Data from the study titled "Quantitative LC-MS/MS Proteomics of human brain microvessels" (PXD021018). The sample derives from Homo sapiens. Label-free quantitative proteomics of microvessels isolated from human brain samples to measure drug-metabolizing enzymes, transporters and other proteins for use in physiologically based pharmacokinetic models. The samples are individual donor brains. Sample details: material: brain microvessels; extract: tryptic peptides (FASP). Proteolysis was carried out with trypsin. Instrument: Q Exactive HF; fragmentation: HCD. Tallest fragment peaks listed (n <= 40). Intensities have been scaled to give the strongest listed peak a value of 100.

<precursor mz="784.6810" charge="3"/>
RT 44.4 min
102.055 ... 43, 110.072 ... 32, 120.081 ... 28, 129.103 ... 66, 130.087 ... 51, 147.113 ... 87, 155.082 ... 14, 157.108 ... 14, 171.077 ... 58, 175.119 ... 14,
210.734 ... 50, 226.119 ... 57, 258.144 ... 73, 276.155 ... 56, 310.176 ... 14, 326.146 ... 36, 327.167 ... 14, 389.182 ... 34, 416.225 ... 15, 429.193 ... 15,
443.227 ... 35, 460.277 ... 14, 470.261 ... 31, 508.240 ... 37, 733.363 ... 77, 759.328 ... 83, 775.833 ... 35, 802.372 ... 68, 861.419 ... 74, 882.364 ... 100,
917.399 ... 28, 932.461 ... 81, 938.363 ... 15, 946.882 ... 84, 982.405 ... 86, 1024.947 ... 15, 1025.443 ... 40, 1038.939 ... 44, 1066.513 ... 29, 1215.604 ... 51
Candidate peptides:
1. RESVASGDDRAEEDMDEAIEK (prob. 90%)
Elemental formula: C92H150N28O42S
Precursor error: +1.2 ppm
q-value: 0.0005
From protein: Microtubule-associated protein 1B (MAP1B, P46821)
Position in protein: 990-1010
Taxon: Homo sapiens
Ion assignments: Imm-E = 102.06, y1-H2O = 129.10, y1-NH3 = 130.09, y1 = 147.11, y2-H2O = 258.14, y2 = 276.16, y4 = 460.28, b14^2 = 759.33, y13^2 = 775.83, b8 = 802.37, b16^2 = 882.36, b9 = 917.40, b17-NH3^2 = 938.36, b17^2 = 946.88, b18^2 = 982.41, y19-H2O^2 = 1024.95, y19-NH3^2 = 1025.44, b19^2 = 1038.94